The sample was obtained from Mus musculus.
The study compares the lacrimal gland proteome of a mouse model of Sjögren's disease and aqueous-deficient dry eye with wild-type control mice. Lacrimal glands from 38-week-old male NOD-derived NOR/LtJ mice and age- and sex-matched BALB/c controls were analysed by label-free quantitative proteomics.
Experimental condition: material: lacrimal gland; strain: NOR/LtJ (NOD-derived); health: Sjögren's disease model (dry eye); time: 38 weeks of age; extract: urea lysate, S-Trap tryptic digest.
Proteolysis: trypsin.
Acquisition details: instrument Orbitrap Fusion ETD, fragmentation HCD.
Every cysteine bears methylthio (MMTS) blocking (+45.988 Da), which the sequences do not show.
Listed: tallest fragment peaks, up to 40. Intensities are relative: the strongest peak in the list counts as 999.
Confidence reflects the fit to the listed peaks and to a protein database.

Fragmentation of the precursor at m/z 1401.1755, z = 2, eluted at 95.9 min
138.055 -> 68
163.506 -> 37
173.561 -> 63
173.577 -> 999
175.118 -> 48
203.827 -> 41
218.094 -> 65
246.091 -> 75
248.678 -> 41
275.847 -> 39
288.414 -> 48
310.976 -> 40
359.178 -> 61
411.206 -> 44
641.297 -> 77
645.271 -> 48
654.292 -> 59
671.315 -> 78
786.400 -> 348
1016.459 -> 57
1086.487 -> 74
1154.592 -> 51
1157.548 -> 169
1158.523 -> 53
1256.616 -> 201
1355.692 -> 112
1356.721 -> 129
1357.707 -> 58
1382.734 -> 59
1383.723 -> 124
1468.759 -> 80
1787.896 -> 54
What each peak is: 175.12 -> y(1), 786.40 -> y(7), 1086.49 -> y(10), 1157.55 -> y(11), 1256.62 -> y(12), 1355.69 -> y(13), 1468.76 -> y(14), 1787.90 -> y(17), 246.09 -> b(2), 359.18 -> b(3), 671.32 -> b(7)-18, 218.09 -> a(2)
Ranking:
1. NMITGTAPLDGCILVVAANDGPMPQTR - 90%
Elemental formula: C117H197N33O38S4
Calculated mass: 2800.3380 Da
From protein: Elongation factor Tu, mitochondrial (Tufm, Q8BFR5)
Protein's organism: Mus musculus
Measured neutral mass: 2800.336 Da